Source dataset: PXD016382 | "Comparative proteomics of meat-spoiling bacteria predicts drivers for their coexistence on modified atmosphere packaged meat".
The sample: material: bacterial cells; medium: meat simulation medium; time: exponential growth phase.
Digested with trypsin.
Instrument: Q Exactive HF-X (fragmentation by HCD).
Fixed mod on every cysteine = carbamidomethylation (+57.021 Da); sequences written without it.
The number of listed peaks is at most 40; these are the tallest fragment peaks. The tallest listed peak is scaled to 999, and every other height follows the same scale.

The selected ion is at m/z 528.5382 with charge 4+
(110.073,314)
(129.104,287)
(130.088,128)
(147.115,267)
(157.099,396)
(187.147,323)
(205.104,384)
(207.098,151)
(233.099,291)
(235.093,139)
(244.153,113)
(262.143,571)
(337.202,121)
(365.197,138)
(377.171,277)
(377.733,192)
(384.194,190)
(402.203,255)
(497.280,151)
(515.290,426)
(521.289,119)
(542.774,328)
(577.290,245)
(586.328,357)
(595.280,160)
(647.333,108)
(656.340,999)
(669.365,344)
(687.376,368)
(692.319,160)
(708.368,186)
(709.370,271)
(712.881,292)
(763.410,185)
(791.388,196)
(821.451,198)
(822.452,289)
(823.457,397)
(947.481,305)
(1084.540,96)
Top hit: KGDTIATIGGLHGVVDSIDDK
Match probability: 0.99
Modifications: none; Chemical formula: C90H151N25O33; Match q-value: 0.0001; Protein match: Component of the preprotein translocase (yajC, A0A291BVQ8); Residues: 38-58; Protein's organism: Brochothrix thermosphacta; Observed mass: 2110.124 Da; Stretches of unproven order: K1-T4, G9-L11, G13-V14, S17-I18
Identified fragments:
110.073,immonium H
129.104,y1-H2O
130.088,y1-NH3
147.115,y1
157.099,GV internal
262.143,y2
365.197,GGLH internal
377.171,y3
384.194,b4-H2O
402.203,b4
497.280,b5-H2O
515.290,b5
542.774,y10++
577.290,y5
586.328,b6
647.333,y13-H2O++
656.340,y13++
669.365,b7-H2O
687.376,b7
692.319,y6
712.881,y14++
763.410,y15++
791.388,y7
947.481,y9
1084.540,y10